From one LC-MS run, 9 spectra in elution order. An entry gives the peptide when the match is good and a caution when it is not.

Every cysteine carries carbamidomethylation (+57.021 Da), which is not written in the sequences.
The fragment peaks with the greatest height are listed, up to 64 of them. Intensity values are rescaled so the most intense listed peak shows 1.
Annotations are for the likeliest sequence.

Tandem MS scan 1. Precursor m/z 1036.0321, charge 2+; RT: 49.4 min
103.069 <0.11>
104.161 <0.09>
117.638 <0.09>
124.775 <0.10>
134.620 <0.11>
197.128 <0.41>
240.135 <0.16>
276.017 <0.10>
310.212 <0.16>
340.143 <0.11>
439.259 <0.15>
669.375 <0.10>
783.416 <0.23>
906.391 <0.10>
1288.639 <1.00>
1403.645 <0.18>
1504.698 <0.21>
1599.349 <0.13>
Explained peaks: y11 (1288.639), y12 +D (1403.645), y13 +T (1504.698), b2 +(+26)-LG (197.128), b3 +I (310.212), b4 +E (439.259), b7 +KTD (783.416)
Peptide: (+26)-LGIEKTDPTTLTDEEINR
Conf.: uncertain, 40%
Precursor neutral mass: 2070.050 Da

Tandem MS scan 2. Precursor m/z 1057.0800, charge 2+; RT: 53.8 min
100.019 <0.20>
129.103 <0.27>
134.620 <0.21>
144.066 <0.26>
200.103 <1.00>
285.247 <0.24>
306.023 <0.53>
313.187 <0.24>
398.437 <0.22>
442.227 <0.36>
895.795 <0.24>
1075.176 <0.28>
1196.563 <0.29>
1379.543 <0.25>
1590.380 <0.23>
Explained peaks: b2 +AQ (200.103), b3 +L (313.187), b4 +E (442.227), y1-H2O (129.103)
Peptide: AQLELEVSKAQQLAEVEVK isolated at M+1
Conf.: uncertain, 55%
Precursor neutral mass: 2112.145 Da (M+1 peak)

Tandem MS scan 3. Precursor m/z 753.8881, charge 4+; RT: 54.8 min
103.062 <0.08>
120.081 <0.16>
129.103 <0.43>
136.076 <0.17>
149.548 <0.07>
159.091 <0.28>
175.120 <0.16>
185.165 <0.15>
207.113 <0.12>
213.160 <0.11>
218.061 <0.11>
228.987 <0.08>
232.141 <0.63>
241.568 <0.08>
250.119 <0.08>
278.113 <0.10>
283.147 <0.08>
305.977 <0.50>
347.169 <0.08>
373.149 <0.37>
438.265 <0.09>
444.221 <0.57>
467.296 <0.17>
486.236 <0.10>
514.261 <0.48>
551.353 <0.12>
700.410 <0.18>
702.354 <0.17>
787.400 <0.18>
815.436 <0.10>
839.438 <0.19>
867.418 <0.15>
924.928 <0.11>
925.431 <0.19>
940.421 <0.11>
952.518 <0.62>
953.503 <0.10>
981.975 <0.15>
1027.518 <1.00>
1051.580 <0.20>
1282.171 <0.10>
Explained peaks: y1 +R (175.120), y2 +G (232.141), y3 +N(deam) (347.169), y4 +P (444.221), y6 +KK (700.410), y7 +D (815.436), y9 +PD (1027.518), y9++ (514.261), y12++ +NYV (702.354), y14++ +GI (787.400), y15++ +C (867.418), y16++ +D (924.928), b3 +GEW (373.149), b4 +I (486.236), b8 (839.438), b9 +I (952.518), b10 +V (1051.580), int(IV-CO) (185.165), int(IV) (213.160), int(CG) (218.061), int(NY-CO) (250.119), int(NY) (278.113), int(PGAIVI) (551.353), immonium Y (136.076), immonium W (159.091), y16++ 13C (925.431)
Peptide: GEWIKPGAIVIDCGINYVPDDKKPN(deam)GR
Conf.: secure, 99%
Mods: deamidation on N25
Precursor mass error: +1.9 ppm
Species: Homo sapiens
Precursor neutral mass: 3011.523 Da

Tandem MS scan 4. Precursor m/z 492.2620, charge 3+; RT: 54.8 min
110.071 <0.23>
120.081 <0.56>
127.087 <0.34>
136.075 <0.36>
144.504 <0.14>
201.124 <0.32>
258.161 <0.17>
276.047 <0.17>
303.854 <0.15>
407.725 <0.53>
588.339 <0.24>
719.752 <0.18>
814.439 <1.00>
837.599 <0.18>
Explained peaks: no assignments
Peptide: unassigned
Precursor neutral mass: 1473.764 Da

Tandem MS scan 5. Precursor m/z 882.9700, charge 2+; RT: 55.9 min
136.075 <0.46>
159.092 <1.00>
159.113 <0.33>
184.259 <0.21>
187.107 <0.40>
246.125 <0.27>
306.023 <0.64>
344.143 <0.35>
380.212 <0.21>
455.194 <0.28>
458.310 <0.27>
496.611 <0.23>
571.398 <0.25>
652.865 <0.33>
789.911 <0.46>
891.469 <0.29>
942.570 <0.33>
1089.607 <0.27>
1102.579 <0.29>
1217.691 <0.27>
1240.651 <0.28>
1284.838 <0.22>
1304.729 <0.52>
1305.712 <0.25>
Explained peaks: y4 (458.310), y5 +I (571.398), y8 +NKE (942.570), y10 +QF (1217.691), y11 +S (1304.729), y11++ (652.865), b2 +SV (187.107), a2 (159.113), immonium W (159.092)
Peptide: SVSWSQFNKEILLGR isolated at M+1
Conf.: probable, 85%
Mods: none
Species: Homo sapiens
Precursor neutral mass: 1763.925 Da (M+1 peak)

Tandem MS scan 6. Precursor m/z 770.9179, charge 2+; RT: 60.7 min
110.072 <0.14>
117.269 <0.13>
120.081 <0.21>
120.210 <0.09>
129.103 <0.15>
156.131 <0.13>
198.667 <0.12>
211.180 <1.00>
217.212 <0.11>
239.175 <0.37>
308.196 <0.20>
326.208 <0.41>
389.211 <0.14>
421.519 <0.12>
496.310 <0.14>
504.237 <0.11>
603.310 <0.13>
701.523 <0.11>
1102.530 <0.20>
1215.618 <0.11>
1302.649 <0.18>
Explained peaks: y4 (389.211), y5 +D (504.237), y6 +V (603.310), y11 (1102.530), y12 +I (1215.618), y13 +S (1302.649), b2 +(+26)-LV (239.175), b3 +S (326.208), b5 +IG (496.310), y1-H2O (129.103), b3-H2O (308.196), a2 (211.180)
Peptide: (+26)-LVSIGAEEIVDGNAK
Conf.: probable, 85%
Mods: an acetaldehyde adduct on the N-terminus
Precursor mass error: +4.4 ppm
Species: Homo sapiens
Precursor neutral mass: 1539.821 Da

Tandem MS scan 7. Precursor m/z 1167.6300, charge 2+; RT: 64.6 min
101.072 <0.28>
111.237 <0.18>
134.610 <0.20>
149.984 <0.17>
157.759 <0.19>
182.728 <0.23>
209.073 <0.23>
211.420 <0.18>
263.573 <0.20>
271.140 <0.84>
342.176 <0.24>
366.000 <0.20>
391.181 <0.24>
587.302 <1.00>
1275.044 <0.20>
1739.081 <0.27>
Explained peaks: y3 +EDK (391.181), y5 +PV (587.302), b3 +AAQ (271.140), b4 +A (342.176), immonium Q (101.072)
Peptide: AAQAPSSFQLLYDLKLPVEDK isolated at M+1
Conf.: uncertain, 60%
Precursor neutral mass: 2333.245 Da (M+1 peak)

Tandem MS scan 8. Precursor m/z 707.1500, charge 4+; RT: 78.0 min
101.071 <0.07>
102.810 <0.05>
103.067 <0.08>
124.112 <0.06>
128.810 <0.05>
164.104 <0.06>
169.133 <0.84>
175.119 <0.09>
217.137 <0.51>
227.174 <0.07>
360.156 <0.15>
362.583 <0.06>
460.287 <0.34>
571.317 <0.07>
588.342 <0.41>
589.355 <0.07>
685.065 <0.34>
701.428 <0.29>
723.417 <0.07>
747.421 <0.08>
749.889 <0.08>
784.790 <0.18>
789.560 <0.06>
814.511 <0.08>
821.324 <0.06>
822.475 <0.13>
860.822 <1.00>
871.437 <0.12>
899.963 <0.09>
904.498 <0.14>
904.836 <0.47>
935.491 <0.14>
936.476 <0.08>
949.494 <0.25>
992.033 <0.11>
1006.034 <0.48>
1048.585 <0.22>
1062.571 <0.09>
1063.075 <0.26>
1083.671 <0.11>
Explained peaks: y1 +R (175.119), y4 +ALT (460.287), y5 +Q (588.342), y6 +L (701.428), y7 +L (814.511), y10 +GVL (1083.671), y18+++ (685.065), y19+++ +D (723.417), y21+++ +LA (784.790), y22+++ +L (822.475), y23+++ +D (860.822), y24+++ +M (904.498), b3 +LMD (360.156), b15++ (871.437), b16++ +G (899.963), b17++ +V (949.494), b18++ +L (1006.034), b19++ +L (1062.571), y5-NH3 (571.317), a2 (217.137), int(LL) (227.174), immonium Q (101.071), y24+++ 13C (904.836), b19++ 13C (1063.075)
Peptide: LMDLLADSREVIRNDGVLLLQALTR isolated at M+1
Conf.: secure, 99%
Mods: none
Species: Homo sapiens
Precursor neutral mass: 2824.571 Da (M+1 peak)

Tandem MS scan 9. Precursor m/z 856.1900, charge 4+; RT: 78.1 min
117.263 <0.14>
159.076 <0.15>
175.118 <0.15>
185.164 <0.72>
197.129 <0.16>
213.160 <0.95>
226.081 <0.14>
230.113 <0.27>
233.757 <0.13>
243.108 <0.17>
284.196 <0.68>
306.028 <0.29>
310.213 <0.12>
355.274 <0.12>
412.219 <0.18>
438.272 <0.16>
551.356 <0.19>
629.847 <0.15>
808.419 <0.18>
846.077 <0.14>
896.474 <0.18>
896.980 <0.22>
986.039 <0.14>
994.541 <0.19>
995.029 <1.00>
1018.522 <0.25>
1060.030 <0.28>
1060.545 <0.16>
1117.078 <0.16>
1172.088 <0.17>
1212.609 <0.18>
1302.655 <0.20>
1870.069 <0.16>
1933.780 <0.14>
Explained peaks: y1 +R (175.118), y10++ (629.847), y16++ (1018.522), y19++ +QLM(ox) (1212.609), b2 +VL (213.160), b3 +A (284.196), a2 (185.164)
Peptide: VLAVNQENEQLM(ox)EDYEKLASDLLEWIRR isolated at M+1
Conf.: favoured, 75%
Alternatives: VLAVN(deam)QENEQLM(ox)EDYEKLASDLLEWIRR (outside chance, 5%); VLAVNQEN(deam)EQLM(ox)EDYEKLASDLLEWIRR (outside chance, 5%)
Species: Homo sapiens
Precursor neutral mass: 3420.731 Da (M+1 peak)

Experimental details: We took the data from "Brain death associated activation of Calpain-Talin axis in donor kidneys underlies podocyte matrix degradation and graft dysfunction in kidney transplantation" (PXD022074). Organism of origin: Homo sapiens. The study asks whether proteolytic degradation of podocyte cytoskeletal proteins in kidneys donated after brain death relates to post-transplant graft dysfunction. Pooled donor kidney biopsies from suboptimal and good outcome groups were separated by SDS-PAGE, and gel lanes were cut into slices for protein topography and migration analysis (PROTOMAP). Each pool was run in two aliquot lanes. The sample: run type: fraction series; material: kidney cortex biopsy, pooled; fraction: gel slice 07. The sample was digested using trypsin. Run on Q Exactive HF.